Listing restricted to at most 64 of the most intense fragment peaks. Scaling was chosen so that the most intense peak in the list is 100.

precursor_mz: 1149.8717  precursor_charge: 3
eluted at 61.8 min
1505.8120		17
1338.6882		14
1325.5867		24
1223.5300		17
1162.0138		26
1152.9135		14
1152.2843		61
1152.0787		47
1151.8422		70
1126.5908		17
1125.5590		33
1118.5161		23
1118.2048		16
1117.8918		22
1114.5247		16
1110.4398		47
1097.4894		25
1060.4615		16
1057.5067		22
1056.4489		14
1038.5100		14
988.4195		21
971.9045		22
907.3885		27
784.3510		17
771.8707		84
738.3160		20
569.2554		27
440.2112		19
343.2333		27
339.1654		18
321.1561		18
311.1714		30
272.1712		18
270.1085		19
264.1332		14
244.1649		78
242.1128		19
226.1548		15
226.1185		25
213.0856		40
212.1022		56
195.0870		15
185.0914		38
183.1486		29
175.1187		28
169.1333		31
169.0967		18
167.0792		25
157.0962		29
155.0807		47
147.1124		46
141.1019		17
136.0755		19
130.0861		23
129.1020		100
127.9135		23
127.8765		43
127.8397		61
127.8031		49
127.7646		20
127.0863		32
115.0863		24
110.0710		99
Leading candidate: GHREEEQEDLTKDMDEPSPVPNVEEVTLPK
Probability: 0.90
Mods: none; Elemental formula: C145H231N39O56S; Monoisotopic mass: 3446.6148 Da; Precursor mass error: -6.2 ppm; Explained intensity: 34%; Cleavages seen: 10 of 29; Source protein: SWI/SNF complex subunit SMARCC2 (SMARCC2, Q8TAQ2); Precursor neutral mass: 3446.593 Da
Peak identities: 147.1124: y1; 244.1649: y2; 1505.8120: y14; 195.0870: b2; 738.3160: b6; 1110.4398: b9; 1223.5300: b10; 784.3510: b13++; 907.3885: b15++; 971.9045: b16++; 1162.0138: b20++; 129.1020: y1-H2O; 130.0861: y1-NH3; 226.1548: y2-H2O; 311.1714: int. VPN; 343.2333: int. LTK; 440.2112: int. PNVE; 569.2554: int. PNVEE; 110.0710: imm(H)

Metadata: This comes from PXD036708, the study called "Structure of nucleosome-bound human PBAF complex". The sample is from Homo sapiens. Experimental condition: strain: Expi293F; material: purified recombinant PBAF complex bound to acetylated nucleosome; treatment: DSS cross-linking with ADP-BeF3. Peptides were produced with trypsin as the protease. Note that the data were acquired on Q Exactive with HCD fragmentation.